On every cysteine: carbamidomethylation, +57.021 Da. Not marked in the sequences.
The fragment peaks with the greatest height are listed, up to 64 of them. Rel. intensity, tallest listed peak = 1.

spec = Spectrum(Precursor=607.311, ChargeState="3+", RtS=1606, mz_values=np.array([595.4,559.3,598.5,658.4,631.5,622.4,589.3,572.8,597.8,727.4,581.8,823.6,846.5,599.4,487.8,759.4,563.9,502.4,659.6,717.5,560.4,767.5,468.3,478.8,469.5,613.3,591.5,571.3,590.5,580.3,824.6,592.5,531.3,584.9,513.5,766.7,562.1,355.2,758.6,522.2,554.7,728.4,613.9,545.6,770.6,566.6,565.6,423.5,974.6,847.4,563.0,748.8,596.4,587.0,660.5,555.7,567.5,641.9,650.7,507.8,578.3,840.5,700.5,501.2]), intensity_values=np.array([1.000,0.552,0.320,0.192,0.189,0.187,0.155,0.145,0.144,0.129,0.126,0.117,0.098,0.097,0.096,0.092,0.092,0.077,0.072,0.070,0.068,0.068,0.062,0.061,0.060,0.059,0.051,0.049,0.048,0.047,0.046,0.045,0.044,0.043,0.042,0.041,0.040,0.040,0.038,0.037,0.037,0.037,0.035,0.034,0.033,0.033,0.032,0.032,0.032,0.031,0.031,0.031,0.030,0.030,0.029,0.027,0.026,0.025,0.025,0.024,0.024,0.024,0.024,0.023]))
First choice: SRLDGSTEQSTVGDVLR
ID confidence: confident
Mods: none
Molecular formula: C73H126N24O30
Matched intensity: 35%
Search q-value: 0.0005
Protein match: Probable cystathionine beta-synthase Rv1077 (cbs, P9WP51)
Position in protein: 319-335
Taxon: Mycobacterium tuberculosis
Residues whose order the peaks leave open: S1-S10, D14-L16
Identified fragments: {"y9^2+ or b9^2+": 487.8, "y4": 502.4, "b10^2+": 531.3, "y5": 559.3, "y5 isotope": 560.4, "b11-18^2+": 572.8, "b11^2+": 581.8, "b12-18^2+": 622.4, "b12^2+": 631.5, "y6": 658.4, "y7": 759.4, "b16^2+": 823.6, "y8 or b8": 846.5}

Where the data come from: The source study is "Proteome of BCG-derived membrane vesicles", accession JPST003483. The biological material was derived from Mycobacterium tuberculosis variant bovis BCG. Sample conditions: strain: BCG; material: membrane vesicles; extract: SDS-PAGE in-gel tryptic digest. Protease for the digest: trypsin. MS instrument: LTQ Orbitrap Velos Pro. Fragment m/z values are accurate only to about 0.5.